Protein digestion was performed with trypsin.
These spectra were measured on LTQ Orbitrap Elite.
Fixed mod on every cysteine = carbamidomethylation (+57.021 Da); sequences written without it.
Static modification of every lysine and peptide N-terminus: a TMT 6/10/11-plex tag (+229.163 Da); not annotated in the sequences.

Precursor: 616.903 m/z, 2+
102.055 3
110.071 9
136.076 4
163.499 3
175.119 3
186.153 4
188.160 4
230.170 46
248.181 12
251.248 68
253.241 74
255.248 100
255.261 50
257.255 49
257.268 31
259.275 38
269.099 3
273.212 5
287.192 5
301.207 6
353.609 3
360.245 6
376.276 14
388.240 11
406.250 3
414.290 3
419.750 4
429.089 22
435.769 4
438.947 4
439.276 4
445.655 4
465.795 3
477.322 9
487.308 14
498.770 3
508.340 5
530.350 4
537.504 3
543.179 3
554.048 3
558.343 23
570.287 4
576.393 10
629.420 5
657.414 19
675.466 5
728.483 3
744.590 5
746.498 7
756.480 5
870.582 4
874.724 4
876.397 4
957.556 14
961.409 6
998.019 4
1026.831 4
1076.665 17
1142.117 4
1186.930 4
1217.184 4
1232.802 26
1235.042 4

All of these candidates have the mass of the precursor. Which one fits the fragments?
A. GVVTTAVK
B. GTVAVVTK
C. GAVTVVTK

B. Matched ions (b and y): 2 for A, 11 for B and 8 for C.

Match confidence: confident, 99%
Identified fragments: 376.276 = y1, 477.322 = y2, 576.393 = y3, 675.466 = y4, 746.498 = y5, 287.192 = b1, 388.240 = b2, 487.308 = b3, 558.343 = b4, 657.414 = b5, 756.480 = b6, 728.483 = y5-H2O, 360.245 = a2, 530.350 = a4, 629.420 = a5, 1232.802 = prec, 230.170 = tag ion